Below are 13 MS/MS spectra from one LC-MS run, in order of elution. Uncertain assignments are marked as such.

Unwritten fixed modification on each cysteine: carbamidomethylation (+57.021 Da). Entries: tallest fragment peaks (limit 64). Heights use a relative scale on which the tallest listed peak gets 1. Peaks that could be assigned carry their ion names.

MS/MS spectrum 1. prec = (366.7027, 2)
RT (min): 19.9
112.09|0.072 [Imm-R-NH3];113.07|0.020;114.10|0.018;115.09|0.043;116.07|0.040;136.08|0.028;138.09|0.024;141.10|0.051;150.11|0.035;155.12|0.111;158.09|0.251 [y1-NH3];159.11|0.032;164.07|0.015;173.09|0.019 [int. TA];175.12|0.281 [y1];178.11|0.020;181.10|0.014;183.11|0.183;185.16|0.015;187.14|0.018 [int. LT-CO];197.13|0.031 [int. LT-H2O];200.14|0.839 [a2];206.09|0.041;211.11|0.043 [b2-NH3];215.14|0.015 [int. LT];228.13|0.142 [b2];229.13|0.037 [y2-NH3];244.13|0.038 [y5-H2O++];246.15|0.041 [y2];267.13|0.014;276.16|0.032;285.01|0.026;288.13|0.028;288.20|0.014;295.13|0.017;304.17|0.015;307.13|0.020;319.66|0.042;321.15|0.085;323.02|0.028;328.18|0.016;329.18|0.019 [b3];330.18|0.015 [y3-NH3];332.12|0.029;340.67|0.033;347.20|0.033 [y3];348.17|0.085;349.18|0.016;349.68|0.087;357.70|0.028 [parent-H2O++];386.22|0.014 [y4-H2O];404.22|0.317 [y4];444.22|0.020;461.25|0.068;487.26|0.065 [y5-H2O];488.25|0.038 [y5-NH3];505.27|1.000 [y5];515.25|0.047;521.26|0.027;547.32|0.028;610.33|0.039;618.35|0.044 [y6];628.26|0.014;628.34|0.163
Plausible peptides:
#1 NLTGTAR, 0.95
Modified residues: none; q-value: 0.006

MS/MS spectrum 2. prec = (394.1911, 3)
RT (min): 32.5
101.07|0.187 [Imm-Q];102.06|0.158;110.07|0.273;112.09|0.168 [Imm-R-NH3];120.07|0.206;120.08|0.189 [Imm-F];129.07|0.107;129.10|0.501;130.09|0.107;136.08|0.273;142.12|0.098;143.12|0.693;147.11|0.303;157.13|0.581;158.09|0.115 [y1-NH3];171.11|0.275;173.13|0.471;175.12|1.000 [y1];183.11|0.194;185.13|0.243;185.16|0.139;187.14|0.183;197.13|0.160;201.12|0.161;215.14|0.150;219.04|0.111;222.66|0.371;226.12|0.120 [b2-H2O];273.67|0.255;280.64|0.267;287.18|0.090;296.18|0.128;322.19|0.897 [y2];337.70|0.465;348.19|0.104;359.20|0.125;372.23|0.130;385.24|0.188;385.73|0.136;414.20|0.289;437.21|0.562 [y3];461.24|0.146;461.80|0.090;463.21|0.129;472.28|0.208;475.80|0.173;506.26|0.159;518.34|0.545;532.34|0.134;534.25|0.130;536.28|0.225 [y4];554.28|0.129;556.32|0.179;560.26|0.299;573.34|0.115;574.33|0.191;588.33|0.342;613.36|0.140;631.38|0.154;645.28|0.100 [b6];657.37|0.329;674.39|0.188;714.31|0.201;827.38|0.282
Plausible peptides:
#1 DKDGTQVDFR, 0.90
Modified residues: none; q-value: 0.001

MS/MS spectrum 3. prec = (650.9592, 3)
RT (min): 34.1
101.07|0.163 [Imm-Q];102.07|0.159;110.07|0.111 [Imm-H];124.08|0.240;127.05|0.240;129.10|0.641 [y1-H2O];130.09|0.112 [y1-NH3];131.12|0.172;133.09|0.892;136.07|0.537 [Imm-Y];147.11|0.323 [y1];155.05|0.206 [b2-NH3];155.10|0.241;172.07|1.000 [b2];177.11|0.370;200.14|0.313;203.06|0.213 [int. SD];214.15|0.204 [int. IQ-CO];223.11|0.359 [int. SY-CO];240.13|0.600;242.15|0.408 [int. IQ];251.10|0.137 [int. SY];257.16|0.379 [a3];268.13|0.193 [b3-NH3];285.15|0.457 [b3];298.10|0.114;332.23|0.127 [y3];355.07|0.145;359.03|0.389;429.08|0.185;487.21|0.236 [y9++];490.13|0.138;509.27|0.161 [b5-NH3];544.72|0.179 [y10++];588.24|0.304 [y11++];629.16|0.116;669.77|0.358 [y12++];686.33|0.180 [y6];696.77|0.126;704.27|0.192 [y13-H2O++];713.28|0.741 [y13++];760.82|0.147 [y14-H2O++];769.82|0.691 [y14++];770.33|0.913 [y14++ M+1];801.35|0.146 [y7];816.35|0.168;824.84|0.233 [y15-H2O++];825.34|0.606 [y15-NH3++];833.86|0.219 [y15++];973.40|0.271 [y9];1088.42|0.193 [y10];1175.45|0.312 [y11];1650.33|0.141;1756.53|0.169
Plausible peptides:
#1 GNIQLSYSDGDDCGHGKK, 0.99
Modified residues: only the fixed ones; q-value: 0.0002

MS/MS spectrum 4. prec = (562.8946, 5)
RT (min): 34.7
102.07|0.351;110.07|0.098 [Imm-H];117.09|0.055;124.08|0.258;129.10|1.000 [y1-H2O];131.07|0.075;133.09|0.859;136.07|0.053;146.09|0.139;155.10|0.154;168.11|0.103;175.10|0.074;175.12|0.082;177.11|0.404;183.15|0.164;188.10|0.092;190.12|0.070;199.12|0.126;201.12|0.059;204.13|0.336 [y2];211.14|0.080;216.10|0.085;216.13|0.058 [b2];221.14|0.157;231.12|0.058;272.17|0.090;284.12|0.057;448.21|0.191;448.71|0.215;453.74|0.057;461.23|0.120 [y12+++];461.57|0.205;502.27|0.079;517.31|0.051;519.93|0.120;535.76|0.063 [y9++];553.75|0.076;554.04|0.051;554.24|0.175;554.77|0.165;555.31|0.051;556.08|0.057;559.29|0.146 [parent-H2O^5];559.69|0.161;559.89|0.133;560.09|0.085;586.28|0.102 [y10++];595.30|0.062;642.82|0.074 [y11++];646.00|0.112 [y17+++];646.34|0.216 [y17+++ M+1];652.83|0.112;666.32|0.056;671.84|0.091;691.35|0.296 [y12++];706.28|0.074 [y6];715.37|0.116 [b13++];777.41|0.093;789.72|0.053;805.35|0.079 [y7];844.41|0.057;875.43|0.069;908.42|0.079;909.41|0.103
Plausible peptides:
#1 KSDLDTSKPLSEKPITHKVEEEDGK, 0.90
Modified residues: none; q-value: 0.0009

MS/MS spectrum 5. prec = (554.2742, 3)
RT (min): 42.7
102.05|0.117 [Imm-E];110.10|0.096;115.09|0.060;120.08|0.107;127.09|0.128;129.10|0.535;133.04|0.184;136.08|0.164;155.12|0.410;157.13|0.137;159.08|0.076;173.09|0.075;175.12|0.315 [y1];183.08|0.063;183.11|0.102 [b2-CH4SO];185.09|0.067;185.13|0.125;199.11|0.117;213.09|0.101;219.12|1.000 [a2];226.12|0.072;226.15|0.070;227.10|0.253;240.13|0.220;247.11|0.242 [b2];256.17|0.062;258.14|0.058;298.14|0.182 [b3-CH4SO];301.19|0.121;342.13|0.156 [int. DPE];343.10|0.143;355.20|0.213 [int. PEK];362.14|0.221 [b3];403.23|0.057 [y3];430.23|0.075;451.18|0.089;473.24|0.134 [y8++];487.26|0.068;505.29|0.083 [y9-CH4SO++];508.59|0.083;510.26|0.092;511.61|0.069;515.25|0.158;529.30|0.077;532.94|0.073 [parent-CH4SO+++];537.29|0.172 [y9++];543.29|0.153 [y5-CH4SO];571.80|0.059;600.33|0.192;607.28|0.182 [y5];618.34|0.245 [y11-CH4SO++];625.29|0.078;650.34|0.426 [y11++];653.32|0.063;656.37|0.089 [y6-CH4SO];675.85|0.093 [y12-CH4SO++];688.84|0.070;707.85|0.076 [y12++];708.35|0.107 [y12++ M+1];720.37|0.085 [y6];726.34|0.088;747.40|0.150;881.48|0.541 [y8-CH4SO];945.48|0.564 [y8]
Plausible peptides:
#1 M(+15.99)VDPEKPQLGM(+15.99)IDR, 0.99
Modified residues: oxidation on M1 and oxidation on M11; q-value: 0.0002
Apparently also in the isolation window: EACFAVEGPK, charge 2, m/z 554.26; its peaks: y3 301.19, y4 430.23, y5 529.30, y6 600.33, y7 747.40

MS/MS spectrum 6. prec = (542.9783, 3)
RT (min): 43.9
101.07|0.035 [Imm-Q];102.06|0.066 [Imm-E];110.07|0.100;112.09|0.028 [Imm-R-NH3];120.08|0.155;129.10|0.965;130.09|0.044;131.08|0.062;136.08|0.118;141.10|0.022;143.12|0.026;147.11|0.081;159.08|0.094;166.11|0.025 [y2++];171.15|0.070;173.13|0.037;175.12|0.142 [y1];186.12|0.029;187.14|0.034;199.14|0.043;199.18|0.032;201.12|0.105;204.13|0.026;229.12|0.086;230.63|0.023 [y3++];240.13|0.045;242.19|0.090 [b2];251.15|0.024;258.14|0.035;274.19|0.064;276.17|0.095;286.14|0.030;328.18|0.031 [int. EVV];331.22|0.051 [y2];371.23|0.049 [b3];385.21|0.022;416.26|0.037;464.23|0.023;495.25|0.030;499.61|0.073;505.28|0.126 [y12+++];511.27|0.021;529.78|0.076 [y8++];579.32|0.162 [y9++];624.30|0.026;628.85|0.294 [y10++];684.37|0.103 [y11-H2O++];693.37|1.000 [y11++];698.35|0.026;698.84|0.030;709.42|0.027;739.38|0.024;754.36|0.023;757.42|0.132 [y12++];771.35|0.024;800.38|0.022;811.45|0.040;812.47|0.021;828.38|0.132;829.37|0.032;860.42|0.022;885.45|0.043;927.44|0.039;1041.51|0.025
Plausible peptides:
#1 LKEVVLQVEEERR, 0.99
Modified residues: none; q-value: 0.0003

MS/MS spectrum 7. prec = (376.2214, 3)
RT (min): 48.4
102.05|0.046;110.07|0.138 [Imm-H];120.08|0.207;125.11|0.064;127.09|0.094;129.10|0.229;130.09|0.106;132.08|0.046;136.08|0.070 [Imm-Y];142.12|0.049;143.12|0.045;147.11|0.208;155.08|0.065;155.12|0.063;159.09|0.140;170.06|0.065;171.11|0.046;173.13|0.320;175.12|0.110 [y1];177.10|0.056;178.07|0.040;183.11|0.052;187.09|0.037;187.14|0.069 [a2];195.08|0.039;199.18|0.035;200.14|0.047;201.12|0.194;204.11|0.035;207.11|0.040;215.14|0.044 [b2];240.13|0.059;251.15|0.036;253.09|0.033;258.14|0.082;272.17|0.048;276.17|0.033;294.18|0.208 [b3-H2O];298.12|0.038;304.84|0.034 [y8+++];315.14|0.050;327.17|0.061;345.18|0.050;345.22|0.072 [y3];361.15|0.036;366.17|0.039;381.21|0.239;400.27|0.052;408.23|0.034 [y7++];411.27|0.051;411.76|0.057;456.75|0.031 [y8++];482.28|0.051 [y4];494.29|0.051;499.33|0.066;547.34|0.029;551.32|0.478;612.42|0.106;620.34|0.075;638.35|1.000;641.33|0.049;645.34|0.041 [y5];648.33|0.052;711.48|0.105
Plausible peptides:
#1 LTPGLYHLGR, 0.90
Modified residues: none; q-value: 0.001

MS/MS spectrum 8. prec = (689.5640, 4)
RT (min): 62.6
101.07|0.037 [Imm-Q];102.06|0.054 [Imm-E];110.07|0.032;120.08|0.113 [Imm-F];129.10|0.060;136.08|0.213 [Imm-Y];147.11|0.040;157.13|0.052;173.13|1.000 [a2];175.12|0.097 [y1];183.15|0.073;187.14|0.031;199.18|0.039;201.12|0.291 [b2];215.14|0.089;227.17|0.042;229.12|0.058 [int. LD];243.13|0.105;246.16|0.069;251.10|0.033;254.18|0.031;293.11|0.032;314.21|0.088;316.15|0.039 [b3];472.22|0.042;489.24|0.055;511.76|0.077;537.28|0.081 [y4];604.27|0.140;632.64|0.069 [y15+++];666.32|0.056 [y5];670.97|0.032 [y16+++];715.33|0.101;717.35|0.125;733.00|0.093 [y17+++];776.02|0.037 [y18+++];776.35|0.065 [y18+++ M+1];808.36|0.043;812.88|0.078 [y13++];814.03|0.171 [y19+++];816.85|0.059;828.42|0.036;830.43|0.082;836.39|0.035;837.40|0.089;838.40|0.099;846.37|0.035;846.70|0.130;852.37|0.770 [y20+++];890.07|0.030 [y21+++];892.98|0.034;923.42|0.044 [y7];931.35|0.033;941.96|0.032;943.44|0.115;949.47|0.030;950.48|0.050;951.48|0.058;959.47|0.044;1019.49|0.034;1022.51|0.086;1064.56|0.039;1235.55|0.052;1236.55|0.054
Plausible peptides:
#1 SLDNEWDRDYGRPLDEQESQFR, 0.99
Modified residues: none; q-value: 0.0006

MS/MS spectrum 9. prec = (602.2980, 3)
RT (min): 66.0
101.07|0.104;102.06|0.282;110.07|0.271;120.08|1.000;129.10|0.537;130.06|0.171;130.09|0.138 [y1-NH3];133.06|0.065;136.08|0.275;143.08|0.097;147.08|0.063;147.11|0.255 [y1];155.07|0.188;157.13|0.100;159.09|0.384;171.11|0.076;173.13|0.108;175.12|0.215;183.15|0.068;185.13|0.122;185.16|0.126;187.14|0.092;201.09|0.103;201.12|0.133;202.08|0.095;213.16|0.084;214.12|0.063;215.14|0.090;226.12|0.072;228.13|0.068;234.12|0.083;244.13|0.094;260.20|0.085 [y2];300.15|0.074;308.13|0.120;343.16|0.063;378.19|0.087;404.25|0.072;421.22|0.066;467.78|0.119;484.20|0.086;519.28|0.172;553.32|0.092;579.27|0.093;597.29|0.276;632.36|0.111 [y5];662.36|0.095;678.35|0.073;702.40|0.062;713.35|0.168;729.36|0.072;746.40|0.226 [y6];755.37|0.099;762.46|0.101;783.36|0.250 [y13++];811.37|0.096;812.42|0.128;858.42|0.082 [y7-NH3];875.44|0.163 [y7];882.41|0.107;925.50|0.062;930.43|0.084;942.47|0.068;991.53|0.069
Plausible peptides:
#1 (-17.03)-QKIDLDSM(+15.99)ENSERIK, 0.90
Modified residues: cyclisation to pyroglutamate on the N-terminus and oxidation on M8; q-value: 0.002

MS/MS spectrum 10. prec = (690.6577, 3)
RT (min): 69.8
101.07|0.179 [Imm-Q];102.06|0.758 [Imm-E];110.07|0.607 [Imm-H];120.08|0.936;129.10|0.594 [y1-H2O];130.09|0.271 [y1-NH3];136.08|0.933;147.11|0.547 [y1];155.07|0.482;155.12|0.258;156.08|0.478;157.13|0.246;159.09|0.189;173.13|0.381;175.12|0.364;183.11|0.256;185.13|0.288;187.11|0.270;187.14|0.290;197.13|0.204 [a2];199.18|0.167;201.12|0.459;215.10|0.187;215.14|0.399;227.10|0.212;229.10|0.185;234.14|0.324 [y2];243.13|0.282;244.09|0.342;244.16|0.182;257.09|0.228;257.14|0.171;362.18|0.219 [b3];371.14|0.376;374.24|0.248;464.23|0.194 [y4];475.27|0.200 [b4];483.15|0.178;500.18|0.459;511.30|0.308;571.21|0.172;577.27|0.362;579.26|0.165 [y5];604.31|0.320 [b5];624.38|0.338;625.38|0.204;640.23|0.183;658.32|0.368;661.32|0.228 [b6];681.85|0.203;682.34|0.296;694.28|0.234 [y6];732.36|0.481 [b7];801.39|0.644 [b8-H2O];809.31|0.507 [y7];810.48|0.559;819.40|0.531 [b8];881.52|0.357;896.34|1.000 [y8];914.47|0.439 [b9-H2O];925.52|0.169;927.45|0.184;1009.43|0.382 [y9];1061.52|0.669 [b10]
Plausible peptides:
#1 (-17.03)-QLHLEGASLELSDDDTESK, 0.99
Modified residues: cyclisation to pyroglutamate on the N-terminus; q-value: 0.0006

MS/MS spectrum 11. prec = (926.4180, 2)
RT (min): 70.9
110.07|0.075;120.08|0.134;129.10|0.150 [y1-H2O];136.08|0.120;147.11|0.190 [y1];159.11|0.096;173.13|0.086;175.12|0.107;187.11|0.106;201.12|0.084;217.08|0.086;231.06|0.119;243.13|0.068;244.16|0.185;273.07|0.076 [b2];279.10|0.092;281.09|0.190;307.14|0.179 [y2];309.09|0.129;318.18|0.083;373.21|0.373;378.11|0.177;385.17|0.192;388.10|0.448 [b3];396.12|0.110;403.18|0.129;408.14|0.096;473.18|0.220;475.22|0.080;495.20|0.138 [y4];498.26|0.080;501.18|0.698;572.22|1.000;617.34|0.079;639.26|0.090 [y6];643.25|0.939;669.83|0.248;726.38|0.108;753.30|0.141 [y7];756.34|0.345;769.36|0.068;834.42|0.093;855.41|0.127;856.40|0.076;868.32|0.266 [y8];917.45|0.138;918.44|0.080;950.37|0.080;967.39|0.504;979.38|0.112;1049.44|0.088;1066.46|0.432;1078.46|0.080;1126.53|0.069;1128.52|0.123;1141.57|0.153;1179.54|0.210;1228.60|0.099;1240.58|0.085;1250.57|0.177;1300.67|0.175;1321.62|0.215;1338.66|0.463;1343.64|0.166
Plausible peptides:
#1 (+42.01)-DDDTAVLVIDNGSGMCK, 0.80
#2 (+42.01)-DDDTAVLIVDNGSGMCK, 0.05

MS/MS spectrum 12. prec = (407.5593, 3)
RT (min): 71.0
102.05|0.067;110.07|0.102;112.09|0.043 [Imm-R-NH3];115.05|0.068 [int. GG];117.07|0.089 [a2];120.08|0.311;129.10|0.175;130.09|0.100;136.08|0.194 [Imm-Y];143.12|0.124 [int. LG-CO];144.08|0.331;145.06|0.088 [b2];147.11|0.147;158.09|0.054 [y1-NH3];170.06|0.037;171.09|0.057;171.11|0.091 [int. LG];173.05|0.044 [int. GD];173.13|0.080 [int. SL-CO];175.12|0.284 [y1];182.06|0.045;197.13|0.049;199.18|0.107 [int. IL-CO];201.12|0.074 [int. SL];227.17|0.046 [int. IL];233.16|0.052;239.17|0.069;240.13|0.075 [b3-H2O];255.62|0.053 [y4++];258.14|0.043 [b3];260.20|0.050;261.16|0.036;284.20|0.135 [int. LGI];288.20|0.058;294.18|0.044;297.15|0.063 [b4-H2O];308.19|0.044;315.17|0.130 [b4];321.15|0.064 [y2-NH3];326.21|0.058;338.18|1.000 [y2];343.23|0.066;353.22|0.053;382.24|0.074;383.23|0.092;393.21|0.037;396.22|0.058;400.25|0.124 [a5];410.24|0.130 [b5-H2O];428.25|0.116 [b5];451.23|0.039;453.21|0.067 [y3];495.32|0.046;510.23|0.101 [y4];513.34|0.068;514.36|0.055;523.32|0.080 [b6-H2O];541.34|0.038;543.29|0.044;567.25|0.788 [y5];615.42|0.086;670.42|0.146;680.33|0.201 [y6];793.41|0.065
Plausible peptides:
#1 GSLGILLGGDYR, 0.99
Modified residues: none; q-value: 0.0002

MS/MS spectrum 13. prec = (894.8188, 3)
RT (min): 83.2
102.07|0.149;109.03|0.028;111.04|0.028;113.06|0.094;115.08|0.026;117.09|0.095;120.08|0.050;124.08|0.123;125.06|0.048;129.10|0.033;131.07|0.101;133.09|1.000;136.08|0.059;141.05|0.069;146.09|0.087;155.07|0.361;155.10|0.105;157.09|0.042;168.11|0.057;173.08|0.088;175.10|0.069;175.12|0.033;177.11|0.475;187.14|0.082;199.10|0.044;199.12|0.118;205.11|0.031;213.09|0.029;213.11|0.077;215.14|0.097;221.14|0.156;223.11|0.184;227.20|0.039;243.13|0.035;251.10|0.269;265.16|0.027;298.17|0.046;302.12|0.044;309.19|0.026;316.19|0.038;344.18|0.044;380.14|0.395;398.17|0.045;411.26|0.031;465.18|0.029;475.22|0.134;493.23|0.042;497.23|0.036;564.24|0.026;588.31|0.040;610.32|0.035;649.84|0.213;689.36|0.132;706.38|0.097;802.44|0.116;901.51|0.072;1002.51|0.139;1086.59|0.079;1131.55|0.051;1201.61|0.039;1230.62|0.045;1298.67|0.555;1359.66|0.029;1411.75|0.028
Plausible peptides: no reliable match
Part of the spectrum fits: TITLEVEPSDTIENVK, charge 2, m/z 894.47; its peaks: b2 215.14, b3 316.19, y9 1002.51, y10 1131.55, y11 1230.62, y12 1359.66

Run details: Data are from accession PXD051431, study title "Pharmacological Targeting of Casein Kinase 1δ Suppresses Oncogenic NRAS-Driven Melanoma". Sample organism: Homo sapiens. The study asks how oncogenic NRAS Q61 mutants are stabilised in melanoma and identifies CK1δ and the deubiquitinase USP46 as regulators. Tandem affinity purification coupled to mass spectrometry was used to find interactors of FLAG-S-tagged NRAS Q61R and USP46, compared with an empty vector control, in melanoma cells. Sample conditions: material: cells; treatment: bait: FLAG-S-USP46; extract: tandem affinity purification (anti-FLAG then S-protein). Digested with trypsin. The peptide ions were fragmented by HCD; the mass spectrometer was Q Exactive.